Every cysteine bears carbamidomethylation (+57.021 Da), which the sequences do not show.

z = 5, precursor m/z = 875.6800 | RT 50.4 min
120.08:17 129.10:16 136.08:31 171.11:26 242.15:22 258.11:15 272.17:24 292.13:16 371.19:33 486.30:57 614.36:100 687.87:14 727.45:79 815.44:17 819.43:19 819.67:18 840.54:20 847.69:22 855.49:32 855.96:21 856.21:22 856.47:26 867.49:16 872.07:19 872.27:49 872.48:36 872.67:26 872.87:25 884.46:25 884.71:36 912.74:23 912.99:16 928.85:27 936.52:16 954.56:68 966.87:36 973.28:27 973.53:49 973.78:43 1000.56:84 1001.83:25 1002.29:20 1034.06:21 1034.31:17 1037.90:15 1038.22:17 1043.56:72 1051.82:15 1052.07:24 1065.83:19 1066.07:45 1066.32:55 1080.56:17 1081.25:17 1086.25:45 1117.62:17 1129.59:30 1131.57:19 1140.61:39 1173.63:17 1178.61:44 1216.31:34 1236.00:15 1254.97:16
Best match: LGAELGKSVVYQETNGETRVEIKESVRGQDIFIIQTIPR selected as M+1
Match probability: 75%
Also possible: LGAELGKSVVYQETN[Deamidated]GETRVEIKESVRGQDIFIIQTIPR (prob. 15%)
Protein match: Phosphoribosyl pyrophosphate synthase-associated protein 1 (PRPSAP1, Q14558)
Residues: 30-68
Taxon: Homo sapiens
Precursor neutral mass: 4373.364 Da (M+1 peak)
What each peak is (first sequence):
m/z 120.08: imm F
m/z 136.08: imm Y
m/z 171.11: b2
m/z 242.15: b3
m/z 258.11: internal QE
m/z 272.17: y2
m/z 292.13: internal YQ
m/z 371.19: b4
m/z 486.30: y4
m/z 614.36: y5
m/z 687.87: b13²⁺
m/z 727.45: y6
m/z 840.54: y7
m/z 855.49: b9
m/z 872.07: parent-NH3⁵⁺
m/z 872.27: parent-NH3⁵⁺+i
m/z 872.48: parent-NH3⁵⁺+2i
m/z 872.67: parent-NH3⁵⁺+3i
m/z 928.85: y24³⁺
m/z 936.52: y16²⁺
m/z 954.56: b10
m/z 966.87: y25³⁺
m/z 1043.56: y27³⁺
m/z 1086.25: y28³⁺
m/z 1117.62: b11
m/z 1129.59: b31³⁺
m/z 1140.61: y29³⁺
m/z 1173.63: y30³⁺
m/z 1178.61: b32³⁺
m/z 1216.31: b33³⁺

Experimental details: Taxon: Homo sapiens. The peptides result from digestion with trypsin. Fragmentation was carried out by HCD.